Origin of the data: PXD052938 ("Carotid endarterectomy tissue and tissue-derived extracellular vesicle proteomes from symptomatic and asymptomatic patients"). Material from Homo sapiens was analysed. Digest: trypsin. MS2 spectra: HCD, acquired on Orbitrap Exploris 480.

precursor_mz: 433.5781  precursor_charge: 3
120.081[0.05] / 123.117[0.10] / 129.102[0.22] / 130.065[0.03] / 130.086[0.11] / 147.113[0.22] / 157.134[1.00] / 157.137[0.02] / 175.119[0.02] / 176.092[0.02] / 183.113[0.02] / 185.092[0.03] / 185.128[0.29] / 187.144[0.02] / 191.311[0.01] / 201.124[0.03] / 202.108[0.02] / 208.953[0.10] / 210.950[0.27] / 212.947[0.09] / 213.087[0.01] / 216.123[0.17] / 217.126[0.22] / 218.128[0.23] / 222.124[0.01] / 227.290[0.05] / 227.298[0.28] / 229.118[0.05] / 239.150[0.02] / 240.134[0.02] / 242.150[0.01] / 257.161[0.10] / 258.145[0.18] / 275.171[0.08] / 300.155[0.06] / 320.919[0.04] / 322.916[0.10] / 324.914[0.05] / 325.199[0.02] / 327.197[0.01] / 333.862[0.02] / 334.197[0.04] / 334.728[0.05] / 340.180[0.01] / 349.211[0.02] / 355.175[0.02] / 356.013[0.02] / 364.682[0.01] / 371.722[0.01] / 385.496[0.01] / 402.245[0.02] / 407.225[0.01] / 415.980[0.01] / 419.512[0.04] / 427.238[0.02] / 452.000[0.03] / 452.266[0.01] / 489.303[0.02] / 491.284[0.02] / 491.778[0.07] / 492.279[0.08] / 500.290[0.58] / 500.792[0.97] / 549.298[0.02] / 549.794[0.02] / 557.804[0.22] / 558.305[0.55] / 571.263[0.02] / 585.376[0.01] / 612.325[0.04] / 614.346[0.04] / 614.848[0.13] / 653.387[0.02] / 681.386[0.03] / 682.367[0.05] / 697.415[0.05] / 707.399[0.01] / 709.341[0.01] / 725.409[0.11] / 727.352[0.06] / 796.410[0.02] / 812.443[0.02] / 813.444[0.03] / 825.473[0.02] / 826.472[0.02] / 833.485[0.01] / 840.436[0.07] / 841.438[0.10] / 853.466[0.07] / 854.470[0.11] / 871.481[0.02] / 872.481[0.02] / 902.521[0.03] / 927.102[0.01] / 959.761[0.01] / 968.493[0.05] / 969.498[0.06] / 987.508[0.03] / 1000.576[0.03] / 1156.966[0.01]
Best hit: ALDPARWTIQK, probability 99%
Modifications: none | Molecular formula: C59H95N17O16 | Calculated monoisotopic mass: 1297.7143 Da | Mass error: -1.4 ppm | Source protein: Amine oxidase [copper-containing] 3 (AOC3, Q16853) | Position in protein: 253-263 | Taxon: Homo sapiens | Precursor neutral mass: 1297.712 Da
Fragment annotation:
ion	m/z
y1-H2O	129.10
y1-NH3	130.09
y1	147.11
a2	157.13
b2	185.13
y2-H2O	257.16
y2-NH3	258.15
y2	275.17
b3	300.16
internal-PAR	325.20
y8+++	333.86
y4	489.30
y8-H2O++	491.28
y8-NH3++	491.78
y8-NH3++ isotope	492.28
y8++	500.29
y9++	557.80
internal-PARWT	612.33
y10++	614.35
internal-PARWTI	725.41
y7	902.52